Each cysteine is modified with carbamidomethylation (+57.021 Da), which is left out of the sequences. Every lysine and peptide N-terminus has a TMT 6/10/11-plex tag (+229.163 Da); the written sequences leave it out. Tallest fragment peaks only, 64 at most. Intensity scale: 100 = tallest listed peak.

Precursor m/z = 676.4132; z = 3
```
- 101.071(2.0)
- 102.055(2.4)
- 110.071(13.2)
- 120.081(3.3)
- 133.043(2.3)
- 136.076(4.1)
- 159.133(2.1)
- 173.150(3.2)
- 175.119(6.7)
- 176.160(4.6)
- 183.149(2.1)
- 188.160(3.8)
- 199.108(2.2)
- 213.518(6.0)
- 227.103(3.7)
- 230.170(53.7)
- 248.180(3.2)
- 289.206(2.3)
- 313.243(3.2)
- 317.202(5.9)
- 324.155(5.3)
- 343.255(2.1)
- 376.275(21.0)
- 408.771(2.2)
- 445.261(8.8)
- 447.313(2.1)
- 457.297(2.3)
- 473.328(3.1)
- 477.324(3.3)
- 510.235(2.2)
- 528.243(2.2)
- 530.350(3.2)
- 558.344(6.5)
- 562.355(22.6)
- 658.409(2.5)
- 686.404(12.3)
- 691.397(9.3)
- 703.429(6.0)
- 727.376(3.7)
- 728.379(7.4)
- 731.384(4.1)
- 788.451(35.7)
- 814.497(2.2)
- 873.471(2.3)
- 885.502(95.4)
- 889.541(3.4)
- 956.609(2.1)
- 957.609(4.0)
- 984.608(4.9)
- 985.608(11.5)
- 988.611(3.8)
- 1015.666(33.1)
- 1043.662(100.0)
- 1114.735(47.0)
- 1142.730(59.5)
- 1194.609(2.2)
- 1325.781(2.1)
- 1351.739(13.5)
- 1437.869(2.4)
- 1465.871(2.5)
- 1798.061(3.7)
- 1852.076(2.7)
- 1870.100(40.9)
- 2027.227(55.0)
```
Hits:
1) SQLQKVPPEWK 99%
Elemental formula: C86[13C]12H158N19[15N]3O23
Calculated mass: 2026.2184 Da
Intensity explained: 75%
Backbone bonds with an ion: 10 of 10
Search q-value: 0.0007
Species: Homo sapiens
Observed mass: 2026.218 Da
Marked peaks:
376.275	y1
562.355	y2
691.397	y3
788.451	y4
885.502	y5
317.202	b1
445.261	b2
558.344	b3
686.404	b4
1043.662	b5
1142.730	b6
1465.871	b9
289.206	a1
530.350	a3
658.409	a4
1015.666	a5
1114.735	a6
2027.227	parent
199.108	internal PE-28
227.103	internal PE
324.155	internal PPE
510.235	internal PPEW
101.071	immonium Q
102.055	immonium E
230.170	intact tag

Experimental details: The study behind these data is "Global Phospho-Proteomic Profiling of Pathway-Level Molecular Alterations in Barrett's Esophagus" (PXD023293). Taxonomy: Homo sapiens. Sample conditions: material: esophageal biopsy; multiplexed: Barrett's esophagus, paired adjacent normal and non-Barrett's control biopsies. The proteins had been digested by trypsin. These spectra were measured on Q Exactive HF-X. Where isotope peaks gave a fragment's charge, it was converted to its singly charged m/z.